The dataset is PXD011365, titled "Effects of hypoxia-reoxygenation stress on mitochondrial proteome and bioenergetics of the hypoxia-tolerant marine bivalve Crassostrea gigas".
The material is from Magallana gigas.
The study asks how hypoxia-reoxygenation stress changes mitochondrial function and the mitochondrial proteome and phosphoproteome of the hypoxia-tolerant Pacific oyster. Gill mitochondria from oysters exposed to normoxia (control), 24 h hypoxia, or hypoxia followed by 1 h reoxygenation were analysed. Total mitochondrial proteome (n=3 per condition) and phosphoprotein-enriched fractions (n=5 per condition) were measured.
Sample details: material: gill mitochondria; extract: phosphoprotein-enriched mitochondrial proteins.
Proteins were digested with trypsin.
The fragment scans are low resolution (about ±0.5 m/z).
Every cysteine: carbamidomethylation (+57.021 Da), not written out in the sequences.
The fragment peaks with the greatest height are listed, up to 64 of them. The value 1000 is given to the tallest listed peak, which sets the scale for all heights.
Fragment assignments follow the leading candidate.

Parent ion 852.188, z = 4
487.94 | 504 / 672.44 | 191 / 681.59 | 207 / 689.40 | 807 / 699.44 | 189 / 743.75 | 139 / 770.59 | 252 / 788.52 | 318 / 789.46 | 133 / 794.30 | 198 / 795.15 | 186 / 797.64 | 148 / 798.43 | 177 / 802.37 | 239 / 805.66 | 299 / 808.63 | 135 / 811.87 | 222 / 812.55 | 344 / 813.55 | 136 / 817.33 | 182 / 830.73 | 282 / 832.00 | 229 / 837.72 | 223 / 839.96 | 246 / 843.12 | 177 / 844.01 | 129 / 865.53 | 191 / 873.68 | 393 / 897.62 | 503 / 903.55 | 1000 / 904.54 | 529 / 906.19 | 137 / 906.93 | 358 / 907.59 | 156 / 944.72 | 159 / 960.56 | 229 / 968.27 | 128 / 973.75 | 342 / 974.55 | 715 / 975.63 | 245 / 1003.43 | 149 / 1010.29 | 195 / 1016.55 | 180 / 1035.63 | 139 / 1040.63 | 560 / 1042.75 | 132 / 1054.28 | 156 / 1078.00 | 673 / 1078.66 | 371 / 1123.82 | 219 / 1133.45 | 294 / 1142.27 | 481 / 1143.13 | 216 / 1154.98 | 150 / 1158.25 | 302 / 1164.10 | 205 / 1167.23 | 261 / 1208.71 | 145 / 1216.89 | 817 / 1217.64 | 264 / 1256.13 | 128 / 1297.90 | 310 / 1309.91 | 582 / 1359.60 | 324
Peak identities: 689.40 y6 | 788.52 y7 +V | 974.55 y8 +W | 487.94 y8²⁺ | 1142.27 y20²⁺ | 1297.90 y23²⁺ +PDV | 903.55 y24³⁺ +L | 699.44 b6 | 812.55 b7 +L | 832.00 b15²⁺ | 1123.82 b20²⁺ | 1167.23 b21²⁺ +S | 1216.89 b22²⁺ +V | 1309.91 b23²⁺ +W | 1359.60 b24²⁺ +V | 1158.25 b21-H2O²⁺ | 789.46 y7 iso1 | 813.55 b7 iso1 | 975.63 y8 iso1
First choice: EIIDEVLPDVPVVMLEETSHSVWVNSEALR
Conf.: 90%
Runners-up: none
Molecular formula: C151H241N37O50S
Calculated monoisotopic mass: 3404.7174 Da
Bond coverage: 9 of 29
Protein: Amidohydrolase 3 domain-containing protein (A0A8W8J3Z7)
Protein positions: 141-170
Species: Magallana gigas